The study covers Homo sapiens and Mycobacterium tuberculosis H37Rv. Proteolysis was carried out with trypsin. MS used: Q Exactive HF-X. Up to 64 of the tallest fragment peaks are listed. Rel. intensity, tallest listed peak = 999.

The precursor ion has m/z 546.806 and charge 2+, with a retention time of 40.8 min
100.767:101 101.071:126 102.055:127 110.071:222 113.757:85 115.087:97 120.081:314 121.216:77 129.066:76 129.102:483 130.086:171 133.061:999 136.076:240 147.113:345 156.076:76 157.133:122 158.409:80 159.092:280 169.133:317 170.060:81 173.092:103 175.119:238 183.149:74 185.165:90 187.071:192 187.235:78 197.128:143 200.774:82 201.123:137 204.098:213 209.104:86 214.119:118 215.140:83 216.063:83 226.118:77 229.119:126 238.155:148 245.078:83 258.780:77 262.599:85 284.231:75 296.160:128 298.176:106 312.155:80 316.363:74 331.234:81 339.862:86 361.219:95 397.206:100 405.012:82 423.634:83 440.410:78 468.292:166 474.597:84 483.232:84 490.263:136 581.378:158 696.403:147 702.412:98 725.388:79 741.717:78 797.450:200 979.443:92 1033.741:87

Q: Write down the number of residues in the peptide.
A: Length: 10 residues.

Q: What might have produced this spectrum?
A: (-17.03)-QALTDIHALK
Estimated confidence: 0.99

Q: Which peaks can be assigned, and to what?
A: imm. Q 101.071, imm. H 110.071, y1-H2O 129.102, y1-NH3 130.086, y1 147.113, b3 296.160, y3 331.234, b4 397.206, y4 468.292, y5 581.378, y6 696.403, y7 797.450

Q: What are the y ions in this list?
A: y1, y3, y4, y5, y6 and y7.

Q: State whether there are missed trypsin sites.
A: It has none.

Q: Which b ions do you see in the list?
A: b3 and b4.